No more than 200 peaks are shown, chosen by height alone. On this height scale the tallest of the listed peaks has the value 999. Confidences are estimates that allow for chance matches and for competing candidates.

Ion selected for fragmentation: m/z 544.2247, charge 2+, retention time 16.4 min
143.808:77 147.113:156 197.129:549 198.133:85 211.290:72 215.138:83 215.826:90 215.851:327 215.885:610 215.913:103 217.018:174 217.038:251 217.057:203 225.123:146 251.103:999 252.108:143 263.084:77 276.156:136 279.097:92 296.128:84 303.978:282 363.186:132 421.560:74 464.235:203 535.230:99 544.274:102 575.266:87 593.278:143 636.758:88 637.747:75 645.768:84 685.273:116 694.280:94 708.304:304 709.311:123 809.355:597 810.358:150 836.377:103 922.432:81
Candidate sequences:
1) DYTSESEEK	0.98
Elemental formula: C44H66N10O22
Theoretical neutral mass: 1086.4353 Da
Backbone bonds with an ion: 4 of 8
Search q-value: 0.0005
From protein: GRAM domain containing 1B (GRAMD1B, A0A3Q1LXS5)
Protein's organism: Bos taurus
Neutral mass: 1086.435 Da
What each peak is:
m/z 147.11: y1
m/z 251.10: a2
m/z 252.11: a2 M+1
m/z 276.16: y2
m/z 279.10: b2
m/z 708.30: y6
m/z 709.31: y6 M+1
m/z 809.36: y7
m/z 810.36: y7 M+1

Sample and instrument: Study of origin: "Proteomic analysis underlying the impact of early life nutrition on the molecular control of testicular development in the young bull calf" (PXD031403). Sampled organism(s): Bos taurus. Sample conditions: material: testes parenchyma. The digest was prepared with trypsin. Peptides were fragmented with HCD and the spectra were recorded on Q Exactive.